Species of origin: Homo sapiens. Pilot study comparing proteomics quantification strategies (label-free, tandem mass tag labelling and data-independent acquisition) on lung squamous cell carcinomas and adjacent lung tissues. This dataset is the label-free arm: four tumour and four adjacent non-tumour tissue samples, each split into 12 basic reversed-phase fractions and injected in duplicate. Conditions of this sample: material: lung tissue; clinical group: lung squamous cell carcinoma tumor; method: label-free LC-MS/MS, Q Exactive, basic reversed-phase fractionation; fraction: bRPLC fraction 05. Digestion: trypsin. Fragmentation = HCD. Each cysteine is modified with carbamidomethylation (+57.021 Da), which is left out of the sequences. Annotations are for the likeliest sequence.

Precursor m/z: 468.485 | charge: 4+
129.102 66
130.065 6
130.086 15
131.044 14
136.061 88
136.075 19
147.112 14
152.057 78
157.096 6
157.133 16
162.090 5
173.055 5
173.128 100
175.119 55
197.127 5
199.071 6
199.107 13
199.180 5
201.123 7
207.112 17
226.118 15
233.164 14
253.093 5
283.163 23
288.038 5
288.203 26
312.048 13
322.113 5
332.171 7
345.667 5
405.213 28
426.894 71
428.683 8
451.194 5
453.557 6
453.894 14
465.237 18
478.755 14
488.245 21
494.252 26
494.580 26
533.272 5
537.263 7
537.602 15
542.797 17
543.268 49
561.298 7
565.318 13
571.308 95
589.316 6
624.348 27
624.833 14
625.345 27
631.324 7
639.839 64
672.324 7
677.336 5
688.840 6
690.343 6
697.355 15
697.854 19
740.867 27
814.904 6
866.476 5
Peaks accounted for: y1 +R (175.119); y4 +SFR (565.318); y4++ (283.163); y7++ +YVE (478.755); y8++ +K (542.797); y9++ +G (571.308); y10++ +H (639.839); y10+++ (426.894); y11++ +D (697.355); y11+++ (465.237); y12++ +S (740.867); y12+++ (494.252); y13+++ +F (543.268); b1 +[+43.0058]-S (131.044); y5-NH3 (677.336); y10-NH3++ (631.324); y11-NH3++ (688.840); b2-H2O (226.118); int DH (253.093); Y immonium (136.075); y11++ isotope (697.854)
Candidate: [+43.0058]-SLFSDHGKYVESFRR (0.99)
Formula: C83H123N25O25 | Monoisotopic mass: 1869.9122 Da | Matched intensity: 43% | Bonds covered: 10 of 14 | Observed mass: 1869.911 Da